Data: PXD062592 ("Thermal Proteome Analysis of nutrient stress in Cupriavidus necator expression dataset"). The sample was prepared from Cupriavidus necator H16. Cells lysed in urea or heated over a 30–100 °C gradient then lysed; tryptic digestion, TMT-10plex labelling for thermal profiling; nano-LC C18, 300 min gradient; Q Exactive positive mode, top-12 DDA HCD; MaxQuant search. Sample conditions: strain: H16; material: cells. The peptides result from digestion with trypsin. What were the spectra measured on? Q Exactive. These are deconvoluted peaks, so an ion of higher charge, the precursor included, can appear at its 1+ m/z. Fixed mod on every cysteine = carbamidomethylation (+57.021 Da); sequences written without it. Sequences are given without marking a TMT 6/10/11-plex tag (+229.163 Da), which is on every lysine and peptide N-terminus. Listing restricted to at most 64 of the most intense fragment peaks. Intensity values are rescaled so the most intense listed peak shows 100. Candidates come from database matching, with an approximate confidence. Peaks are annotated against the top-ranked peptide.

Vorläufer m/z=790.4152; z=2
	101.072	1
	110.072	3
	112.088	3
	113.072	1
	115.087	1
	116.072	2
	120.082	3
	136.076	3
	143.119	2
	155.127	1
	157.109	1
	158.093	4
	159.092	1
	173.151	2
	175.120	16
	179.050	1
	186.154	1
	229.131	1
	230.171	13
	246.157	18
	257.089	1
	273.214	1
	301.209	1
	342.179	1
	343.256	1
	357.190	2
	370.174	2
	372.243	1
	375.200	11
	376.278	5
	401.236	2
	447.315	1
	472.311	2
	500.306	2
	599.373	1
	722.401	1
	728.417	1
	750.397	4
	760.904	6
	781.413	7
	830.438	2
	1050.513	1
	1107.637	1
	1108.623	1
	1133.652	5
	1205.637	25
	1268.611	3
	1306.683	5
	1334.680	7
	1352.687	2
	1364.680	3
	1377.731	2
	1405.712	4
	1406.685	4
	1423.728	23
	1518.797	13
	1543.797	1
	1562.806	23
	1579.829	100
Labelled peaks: 1579.829 -> p; 1205.637 -> b10; 246.157 -> y2; 175.120 -> y1; 230.171 -> tag ion; 375.200 -> y3; 781.413 -> p-18^2+; 1334.680 -> b11; 1306.683 -> a11; 750.397 -> b5; 158.093 -> y1-17; 1405.712 -> b12; 112.088 -> immonium R-17; 1377.731 -> a12; 830.438 -> y8; 401.236 -> b2; 357.190 -> y3-18; 472.311 -> a3; 500.306 -> b3; 722.401 -> a5; 229.131 -> y2-17; 157.109 -> y1-18; 599.373 -> b4
Putative IDs: {"GNVVELVAGDEAR with a sodium ion in place of a proton (+21.982 Da) (unlocalised)": "fairly confident, 90%"}
Protein: DUF5666 domain-containing protein (H16_A0496, Q0KEC5)
Neutral mass: 1578.816 Da